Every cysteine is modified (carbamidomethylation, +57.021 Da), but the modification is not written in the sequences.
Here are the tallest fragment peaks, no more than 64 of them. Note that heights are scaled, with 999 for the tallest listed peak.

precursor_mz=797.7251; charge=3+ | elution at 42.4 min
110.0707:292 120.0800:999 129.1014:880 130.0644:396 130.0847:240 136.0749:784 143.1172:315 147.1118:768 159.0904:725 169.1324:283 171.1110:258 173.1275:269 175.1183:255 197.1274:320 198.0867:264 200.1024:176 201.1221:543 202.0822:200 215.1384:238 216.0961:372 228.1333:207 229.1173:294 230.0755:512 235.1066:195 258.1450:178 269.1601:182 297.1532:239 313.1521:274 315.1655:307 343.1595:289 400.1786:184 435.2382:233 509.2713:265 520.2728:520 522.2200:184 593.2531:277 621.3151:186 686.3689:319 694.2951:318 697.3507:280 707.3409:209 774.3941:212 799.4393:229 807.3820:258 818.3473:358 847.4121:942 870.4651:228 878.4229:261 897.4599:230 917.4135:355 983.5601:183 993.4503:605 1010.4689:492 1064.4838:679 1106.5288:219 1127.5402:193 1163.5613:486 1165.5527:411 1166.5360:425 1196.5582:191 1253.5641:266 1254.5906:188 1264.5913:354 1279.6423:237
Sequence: RKNPNTWTETGLDALTADMEK (0.99)
Modified residues: none; Error: -0.1 ppm; Cleavages seen: 11 of 20; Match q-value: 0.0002
Annotated peaks:
147.1118: y1+
522.2200: y4+
593.2531: y5+
694.2951: y6+
807.3820: y7+
878.4229: y8+
993.4503: y9+
1106.5288: y10+
1163.5613: y11+
1264.5913: y12+
897.4599: b7+
1127.5402: b9+
129.1014: y1-H2O+
130.0847: y1-NH3+
258.1450: y2-H2O+
130.0644: y2-NH3++
297.1532: b5-NH3++
159.0904: immonium W

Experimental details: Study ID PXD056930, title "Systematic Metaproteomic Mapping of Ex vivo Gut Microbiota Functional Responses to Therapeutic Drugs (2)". Sample details: organism: human gut metagenome; material: feces (ex vivo cultured gut microbiota). Cleavage enzyme: trypsin. Which instrument and fragmentation? Orbitrap Exploris 480 and HCD.